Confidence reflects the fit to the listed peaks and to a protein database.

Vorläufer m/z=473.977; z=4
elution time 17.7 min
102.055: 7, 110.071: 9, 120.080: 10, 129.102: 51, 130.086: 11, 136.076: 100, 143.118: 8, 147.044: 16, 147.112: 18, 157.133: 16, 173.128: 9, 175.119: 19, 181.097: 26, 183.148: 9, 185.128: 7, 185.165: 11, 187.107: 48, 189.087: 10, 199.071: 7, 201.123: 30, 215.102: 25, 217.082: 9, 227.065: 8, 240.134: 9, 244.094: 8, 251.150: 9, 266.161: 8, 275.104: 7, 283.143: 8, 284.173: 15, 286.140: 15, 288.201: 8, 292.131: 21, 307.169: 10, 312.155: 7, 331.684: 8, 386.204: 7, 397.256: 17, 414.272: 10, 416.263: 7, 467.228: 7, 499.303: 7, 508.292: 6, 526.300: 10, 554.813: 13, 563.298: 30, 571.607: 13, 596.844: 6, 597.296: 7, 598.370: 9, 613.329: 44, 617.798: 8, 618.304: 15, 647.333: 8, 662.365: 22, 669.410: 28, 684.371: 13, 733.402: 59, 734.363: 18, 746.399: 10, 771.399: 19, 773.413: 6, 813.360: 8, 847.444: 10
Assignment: YQDIEKESESASELHK, 99%
Chemical formula: C80H125N21O32 | Theoretical neutral mass: 1891.8800 Da | Bond coverage: 8 of 15 | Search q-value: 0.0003 | Protein match: Chromodomain-helicase-DNA-binding protein 1-like (CHD1L, Q86WJ1) | Protein positions: 237-252 | Organism: Homo sapiens
Ion assignments:
ion	m/z
imm. E	102.055
imm. H	110.071
y1-H2O	129.102
y1-NH3	130.086
imm. Y	136.076
y1	147.112
y2-H2O	266.161
b2-NH3	275.104
y2	284.173
b2	292.131
y5²⁺	307.169
y7²⁺	386.204
y3	397.256
SELH internal	467.228
y4-H2O	508.292
y4	526.300
y5	613.329
y6	684.371
y7	771.399

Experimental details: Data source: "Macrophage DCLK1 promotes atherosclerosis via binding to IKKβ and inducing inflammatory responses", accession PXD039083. Taxonomy: Homo sapiens. Conditions of this sample: strain: HEK293T; material: cell lysate immunoprecipitate; genotype: Flag-DCLK1 overexpression; extract: co-immunoprecipitation. Digest: trypsin. Fragmentation by HCD; spectra measured on Q Exactive Plus.